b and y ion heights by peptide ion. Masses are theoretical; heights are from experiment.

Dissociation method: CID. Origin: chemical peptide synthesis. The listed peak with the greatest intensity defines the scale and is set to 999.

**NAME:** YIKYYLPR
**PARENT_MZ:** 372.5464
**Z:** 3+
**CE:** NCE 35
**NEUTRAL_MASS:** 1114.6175
│ mass │ Abund │ ion │
│ 136.589 │ 150 │ y2(2+) │
│ 175.119 │ 120 │ y1 │
│ 193.132 │ 30 │ y3(2+) │
│ 272.172 │ 999 │ y2 │
│ 274.663 │ 30 │ y4(2+) │
│ 277.155 │ 100 │ b2 │
│ 284.660 │ 20 │ b4(2+) │
│ 356.195 │ 130 │ y5(2+) │
│ 385.256 │ 200 │ y3 │
│ 405.250 │ 20 │ b3 │
│ 420.242 │ 480 │ y6(2+) │
│ 422.734 │ 190 │ b6(2+) │
│ 471.260 │ 30 │ b7(2+) │
│ 476.784 │ 320 │ y7(2+) │
│ 548.319 │ 40 │ y4 │
│ 568.313 │ 50 │ b4 │
│ 711.382 │ 50 │ y5 │
│ 731.376 │ 180 │ b5 │
│ 844.460 │ 10 │ b6 │
END

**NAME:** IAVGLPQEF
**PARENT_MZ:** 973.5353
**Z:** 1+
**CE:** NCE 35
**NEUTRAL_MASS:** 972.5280
│ mass │ Abund │ ion │
│ 454.302 │ 20 │ b5 │
│ 520.240 │ 999 │ y4 │
│ 633.324 │ 30 │ y5 │
│ 679.414 │ 40 │ b7 │
│ 690.346 │ 50 │ y6 │
│ 789.414 │ 170 │ y7 │
│ 808.456 │ 170 │ b8 │
END

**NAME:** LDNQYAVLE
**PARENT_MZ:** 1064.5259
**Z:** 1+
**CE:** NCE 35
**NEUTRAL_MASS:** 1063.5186
│ mass │ Abund │ ion │
│ 471.220 │ 22 │ b4 │
│ 594.313 │ 54 │ y5 │
│ 634.283 │ 109 │ b5 │
│ 705.320 │ 163 │ b6 │
│ 722.372 │ 11 │ y6 │
│ 804.389 │ 836 │ b7 │
│ 836.415 │ 22 │ y7 │
│ 917.473 │ 999 │ b8 │
END

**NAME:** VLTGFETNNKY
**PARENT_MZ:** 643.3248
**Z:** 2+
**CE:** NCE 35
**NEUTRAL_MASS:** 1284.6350
│ mass │ Abund │ ion │
│ 182.081 │ 20 │ y1 │
│ 213.160 │ 170 │ b2 │
│ 310.176 │ 110 │ y2 │
│ 314.207 │ 140 │ b3 │
│ 371.229 │ 60 │ b4 │
│ 424.219 │ 180 │ y3 │
│ 458.214 │ 120 │ y7(2+) │
│ 518.297 │ 260 │ b5 │
│ 537.249 │ 869 │ y9(2+) │
│ 538.262 │ 210 │ y4 │
│ 552.788 │ 410 │ b10(2+) │
│ 593.791 │ 150 │ y10(2+) │
│ 647.340 │ 50 │ b6 │
│ 748.388 │ 110 │ b7 │
│ 768.352 │ 340 │ y6 │
│ 862.430 │ 70 │ b8 │
│ 915.421 │ 210 │ y7 │
│ 972.442 │ 350 │ y8 │
│ 976.473 │ 190 │ b9 │
│ 1073.490 │ 999 │ y9 │
│ 1104.568 │ 170 │ b10 │
│ 1186.574 │ 20 │ y10 │
END

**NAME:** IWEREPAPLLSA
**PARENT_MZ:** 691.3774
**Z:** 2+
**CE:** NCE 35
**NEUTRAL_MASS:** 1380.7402
│ mass │ Abund │ ion │
│ 290.171 │ 40 │ y3 │
│ 300.171 │ 50 │ b2 │
│ 429.213 │ 20 │ b3 │
│ 441.727 │ 10 │ b7(2+) │
│ 490.253 │ 80 │ b8(2+) │
│ 500.308 │ 290 │ y5 │
│ 541.796 │ 20 │ y10(2+) │
│ 546.795 │ 430 │ b9(2+) │
│ 571.345 │ 20 │ y6 │
│ 585.314 │ 50 │ b4 │
│ 603.338 │ 999 │ b10(2+) │
│ 634.835 │ 160 │ y11(2+) │
│ 646.854 │ 639 │ b11(2+) │
│ 668.398 │ 130 │ y7 │
│ 714.357 │ 70 │ b5 │
│ 797.440 │ 20 │ y8 │
│ 811.410 │ 30 │ b6 │
│ 882.447 │ 360 │ b7 │
│ 953.541 │ 40 │ y9 │
│ 979.500 │ 20 │ b8 │
│ 1082.584 │ 70 │ y10 │
│ 1092.584 │ 120 │ b9 │
│ 1205.668 │ 50 │ b10 │
END

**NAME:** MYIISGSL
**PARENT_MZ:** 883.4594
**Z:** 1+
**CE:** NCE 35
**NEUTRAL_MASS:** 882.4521
│ mass │ Abund │ ion │
│ 295.111 │ 80 │ b2 │
│ 363.187 │ 30 │ y4 │
│ 408.195 │ 380 │ b3 │
│ 476.271 │ 200 │ y5 │
│ 521.279 │ 250 │ b4 │
│ 589.356 │ 170 │ y6 │
│ 608.311 │ 250 │ b5 │
│ 665.333 │ 300 │ b6 │
│ 752.365 │ 999 │ b7 │
END

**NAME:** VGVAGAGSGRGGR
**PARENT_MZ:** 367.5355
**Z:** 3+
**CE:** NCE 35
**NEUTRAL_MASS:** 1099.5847
│ mass │ Abund │ ion │
│ 157.097 │ 50 │ b2 │
│ 256.166 │ 80 │ b3 │
│ 323.673 │ 60 │ y7(2+) │
│ 327.203 │ 80 │ b4 │
│ 359.191 │ 20 │ y8(2+) │
│ 387.702 │ 639 │ y9(2+) │
│ 423.220 │ 999 │ y10(2+) │
│ 455.261 │ 10 │ b6 │
│ 472.755 │ 420 │ y11(2+) │
│ 501.265 │ 699 │ y12(2+) │
END

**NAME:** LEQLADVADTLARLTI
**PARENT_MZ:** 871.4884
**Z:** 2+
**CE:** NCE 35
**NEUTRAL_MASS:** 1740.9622
│ mass │ Abund │ ion │
│ 346.234 │ 20 │ y3 │
│ 371.193 │ 50 │ b3 │
│ 451.769 │ 10 │ y8(2+) │
│ 484.277 │ 50 │ b4 │
│ 487.287 │ 20 │ y9(2+) │
│ 502.335 │ 110 │ y4 │
│ 536.822 │ 20 │ y10(2+) │
│ 555.314 │ 90 │ b5 │
│ 573.372 │ 100 │ y5 │
│ 594.335 │ 20 │ y11(2+) │
│ 629.854 │ 40 │ y12(2+) │
│ 670.341 │ 90 │ b6 │
│ 686.456 │ 170 │ y6 │
│ 698.875 │ 170 │ b13(2+) │
│ 750.425 │ 110 │ y14(2+) │
│ 755.417 │ 240 │ b14(2+) │
│ 769.409 │ 270 │ b7 │
│ 787.504 │ 200 │ y7 │
│ 805.941 │ 999 │ b15(2+) │
│ 814.946 │ 210 │ y15(2+) │
│ 840.446 │ 659 │ b8 │
│ 902.531 │ 440 │ y8 │
│ 955.473 │ 130 │ b9 │
│ 973.568 │ 440 │ y9 │
│ 1056.521 │ 120 │ b10 │
│ 1072.636 │ 130 │ y10 │
│ 1169.605 │ 60 │ b11 │
│ 1187.663 │ 220 │ y11 │
│ 1240.642 │ 100 │ b12 │
│ 1258.700 │ 70 │ y12 │
│ 1371.784 │ 50 │ y13 │
│ 1396.743 │ 110 │ b13 │
│ 1509.827 │ 40 │ b14 │
END

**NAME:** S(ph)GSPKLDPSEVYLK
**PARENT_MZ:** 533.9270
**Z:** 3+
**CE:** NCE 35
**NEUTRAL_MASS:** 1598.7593
│ mass │ Abund │ ion │
│ 260.197 │ 30 │ y2 │
│ 261.668 │ 40 │ y4(2+) │
│ 269.107 │ 20 │ b5(2+) │
│ 312.059 │ 70 │ b3 │
│ 326.189 │ 40 │ y5(2+) │
│ 369.705 │ 30 │ y6(2+) │
│ 383.163 │ 320 │ b7(2+) │
│ 409.112 │ 240 │ b4 │
│ 418.232 │ 999 │ y7(2+) │
│ 423.260 │ 170 │ y3 │
│ 431.689 │ 110 │ b8(2+) │
│ 475.745 │ 430 │ y8(2+) │
│ 522.329 │ 679 │ y4 │
│ 532.287 │ 10 │ y9(2+) │
│ 537.207 │ 10 │ b5 │
│ 539.726 │ 30 │ b10(2+) │
│ 589.260 │ 80 │ b11(2+) │
│ 596.335 │ 70 │ y10(2+) │
│ 644.861 │ 140 │ y11(2+) │
│ 650.291 │ 120 │ b6 │
│ 651.371 │ 340 │ y5 │
│ 670.792 │ 60 │ b12(2+) │
│ 688.377 │ 70 │ y12(2+) │
│ 716.888 │ 20 │ y13(2+) │
│ 727.334 │ 80 │ b13(2+) │
│ 738.403 │ 140 │ y6 │
│ 765.318 │ 519 │ b7 │
│ 835.456 │ 140 │ y7 │
│ 862.371 │ 20 │ b8 │
│ 949.403 │ 30 │ b9 │
│ 950.483 │ 10 │ y8 │
│ 1078.445 │ 20 │ b10 │
END

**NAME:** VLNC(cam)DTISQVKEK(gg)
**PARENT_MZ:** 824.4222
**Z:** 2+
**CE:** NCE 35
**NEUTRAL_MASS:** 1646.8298
│ mass │ Abund │ ion │
│ 261.156 │ 110 │ y1 │
│ 327.203 │ 50 │ b3 │
│ 390.198 │ 160 │ y2 │
│ 416.730 │ 10 │ y6(2+) │
│ 473.272 │ 20 │ y7(2+) │
│ 487.233 │ 60 │ b4 │
│ 518.293 │ 999 │ y3 │
│ 523.796 │ 30 │ y8(2+) │
│ 581.309 │ 10 │ y9(2+) │
│ 602.260 │ 140 │ b5 │
│ 617.362 │ 519 │ y4 │
│ 629.827 │ 20 │ b11(2+) │
│ 661.324 │ 140 │ y10(2+) │
│ 694.348 │ 20 │ b12(2+) │
│ 703.308 │ 90 │ b6 │
│ 718.346 │ 659 │ y11(2+) │
│ 745.420 │ 140 │ y5 │
│ 774.888 │ 170 │ y12(2+) │
│ 816.392 │ 270 │ b7 │
│ 832.452 │ 609 │ y6 │
│ 903.424 │ 50 │ b8 │
│ 945.536 │ 240 │ y7 │
│ 1031.483 │ 110 │ b9 │
│ 1046.584 │ 240 │ y8 │
│ 1130.551 │ 320 │ b10 │
│ 1161.611 │ 150 │ y9 │
│ 1258.646 │ 50 │ b11 │
│ 1321.642 │ 90 │ y10 │
│ 1387.689 │ 160 │ b12 │
│ 1435.685 │ 40 │ y11 │
END

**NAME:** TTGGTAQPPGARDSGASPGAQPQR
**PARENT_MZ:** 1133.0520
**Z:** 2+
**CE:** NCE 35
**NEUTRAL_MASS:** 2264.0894
│ mass │ Abund │ ion │
│ 400.230 │ 53 │ y3 │
│ 528.289 │ 21 │ y4 │
│ 599.326 │ 53 │ y5 │
│ 617.289 │ 32 │ b7 │
│ 656.347 │ 32 │ y6 │
│ 727.858 │ 21 │ y15(2+) │
│ 753.400 │ 287 │ y7 │
│ 776.385 │ 11 │ y16(2+) │
│ 805.382 │ 11 │ b18(2+) │
│ 824.911 │ 372 │ y17(2+) │
│ 840.432 │ 85 │ y8 │
│ 888.940 │ 32 │ y18(2+) │
│ 911.469 │ 64 │ y9 │
│ 924.459 │ 64 │ y19(2+) │
│ 968.491 │ 74 │ y10 │
│ 974.983 │ 21 │ y20(2+) │
│ 1003.494 │ 42 │ y21(2+) │
│ 1032.004 │ 85 │ y22(2+) │
│ 1045.996 │ 21 │ b23(2+) │
│ 1055.523 │ 999 │ y11 │
│ 1095.554 │ 117 │ b12 │
│ 1170.550 │ 85 │ y12 │
│ 1210.581 │ 701 │ b13 │
│ 1297.613 │ 21 │ b14 │
│ 1354.635 │ 11 │ b15 │
│ 1397.688 │ 21 │ y14 │
│ 1425.672 │ 64 │ b16 │
│ 1512.704 │ 74 │ b17 │
│ 1648.815 │ 32 │ y17 │
│ 1666.778 │ 11 │ b19 │
│ 1737.815 │ 32 │ b20 │
│ 1865.874 │ 53 │ b21 │
END

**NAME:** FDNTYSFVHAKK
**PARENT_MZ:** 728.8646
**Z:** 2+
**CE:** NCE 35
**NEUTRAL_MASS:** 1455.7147
│ mass │ Abund │ ion │
│ 263.103 │ 50 │ b2 │
│ 275.208 │ 50 │ y2 │
│ 346.245 │ 110 │ y3 │
│ 377.146 │ 40 │ b3 │
│ 478.193 │ 90 │ b4 │
│ 483.304 │ 280 │ y4 │
│ 490.272 │ 40 │ y8(2+) │
│ 540.795 │ 60 │ y9(2+) │
│ 556.246 │ 40 │ b9(2+) │
│ 582.372 │ 210 │ y5 │
│ 591.764 │ 10 │ b10(2+) │
│ 597.817 │ 999 │ y10(2+) │
│ 641.257 │ 70 │ b5 │
│ 655.330 │ 240 │ y11(2+) │
│ 816.473 │ 739 │ y7 │
│ 875.357 │ 20 │ b7 │
│ 974.425 │ 30 │ b8 │
│ 979.536 │ 579 │ y8 │
│ 1080.584 │ 180 │ y9 │
│ 1111.484 │ 180 │ b9 │
│ 1182.521 │ 180 │ b10 │
│ 1194.627 │ 70 │ y10 │
│ 1309.654 │ 10 │ y11 │
│ 1310.616 │ 220 │ b11 │
END

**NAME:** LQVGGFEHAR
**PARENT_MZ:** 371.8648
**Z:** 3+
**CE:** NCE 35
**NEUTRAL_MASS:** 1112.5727
│ mass │ Abund │ ion │
│ 242.150 │ 190 │ b2 │
│ 341.218 │ 30 │ b3 │
│ 358.677 │ 20 │ y6(2+) │
│ 383.215 │ 10 │ y3 │
│ 387.188 │ 210 │ y7(2+) │
│ 436.722 │ 999 │ y8(2+) │
│ 500.752 │ 40 │ y9(2+) │
END